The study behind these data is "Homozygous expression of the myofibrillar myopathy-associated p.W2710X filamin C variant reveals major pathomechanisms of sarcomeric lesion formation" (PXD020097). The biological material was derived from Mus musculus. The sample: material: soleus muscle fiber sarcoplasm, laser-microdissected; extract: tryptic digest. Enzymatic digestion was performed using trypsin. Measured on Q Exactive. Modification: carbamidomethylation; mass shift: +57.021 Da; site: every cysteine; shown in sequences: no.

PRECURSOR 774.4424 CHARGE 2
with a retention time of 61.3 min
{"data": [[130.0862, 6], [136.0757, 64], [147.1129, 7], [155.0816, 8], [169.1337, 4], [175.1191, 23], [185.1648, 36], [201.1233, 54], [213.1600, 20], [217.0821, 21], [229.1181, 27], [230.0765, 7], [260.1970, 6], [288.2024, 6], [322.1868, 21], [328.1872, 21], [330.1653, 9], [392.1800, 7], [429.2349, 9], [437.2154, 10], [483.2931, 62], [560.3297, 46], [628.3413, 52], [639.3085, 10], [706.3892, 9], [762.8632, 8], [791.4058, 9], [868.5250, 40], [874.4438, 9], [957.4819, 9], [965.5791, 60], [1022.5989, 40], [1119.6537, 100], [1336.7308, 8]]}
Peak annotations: 147.1129 [y1 +K], 260.1970 [y2 +I], 868.5250 [y7], 965.5791 [y8 +P], 483.2931 [y8^2], 1022.5989 [y9 +G], 1119.6537 [y10 +P], 560.3297 [y10^2], 213.1600 [b2 +VL], 328.1872 [b3 +D], 429.2349 [b4 +T], 130.0862 [y1-17], 185.1648 [a2], 155.0816 [internal PG], 201.1233 [internal LD-28], 217.0821 [internal DT], 229.1181 [internal LD], 330.1653 [internal LDT], 437.2154 [internal PPQN], 706.3892 [internal PPQNLK[Formyl]]
Top candidate: VLDTPGPPQNLK[Formyl]IK
How sure: probable, 90%
Lower-ranked matches: none close
Formula: C70H118N18O21
Calculated mass: 1546.8719 Da
Matched intensity: 71%
Bonds covered: 8 of 13
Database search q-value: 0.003
Protein match: Titin (Ttn, A2ASS6)
Species: Mus musculus
Observed mass: 1546.870 Da
Order taken from the database: V1-L2, P8-K12